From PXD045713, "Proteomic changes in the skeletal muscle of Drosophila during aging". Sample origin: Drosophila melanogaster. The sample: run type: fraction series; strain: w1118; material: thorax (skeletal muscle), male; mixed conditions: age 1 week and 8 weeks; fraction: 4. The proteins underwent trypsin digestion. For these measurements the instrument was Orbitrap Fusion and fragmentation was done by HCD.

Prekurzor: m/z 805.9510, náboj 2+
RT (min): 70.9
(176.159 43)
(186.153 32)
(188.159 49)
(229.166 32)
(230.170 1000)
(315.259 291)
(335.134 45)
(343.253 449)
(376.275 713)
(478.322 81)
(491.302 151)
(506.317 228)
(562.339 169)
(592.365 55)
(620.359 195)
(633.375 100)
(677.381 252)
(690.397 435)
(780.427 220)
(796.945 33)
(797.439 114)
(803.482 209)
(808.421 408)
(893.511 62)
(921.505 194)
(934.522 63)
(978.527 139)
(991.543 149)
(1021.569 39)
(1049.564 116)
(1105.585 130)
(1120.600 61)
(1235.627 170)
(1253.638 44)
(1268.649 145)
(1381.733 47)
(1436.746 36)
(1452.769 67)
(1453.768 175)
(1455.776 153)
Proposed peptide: (tmt)-LYNGMIGAADK(tmt) (prob. 0.99)
Chemical formula: C66[13C]8H121N15[15N]2O20S; Calculated monoisotopic mass: 1609.8904 Da; Error: -1.8 ppm; Matched intensity: 90%; Bonds covered: 10 of 10; Species: Drosophila melanogaster; Residues whose order the peaks leave open: none
Fragment annotation: 230.170: cleaved tag; 315.259: a1; 335.134: internal-YNG; 343.253: b1; 376.275: y1; 478.322: a2; 491.302: y2; 506.317: b2; 562.339: y3; 592.365: a3; 620.359: b3; 633.375: y4; 677.381: b4; 690.397: y5; 780.427: a5; 796.945: p-H2O²⁺; 797.439: p-NH3²⁺; 803.482: y6; 808.421: b5; 893.511: a6; 921.505: b6; 934.522: y7; 978.527: b7; 991.543: y8; 1021.569: a8; 1049.564: b8; 1105.585: y9; 1120.600: b9; 1235.627: b10; 1268.649: y10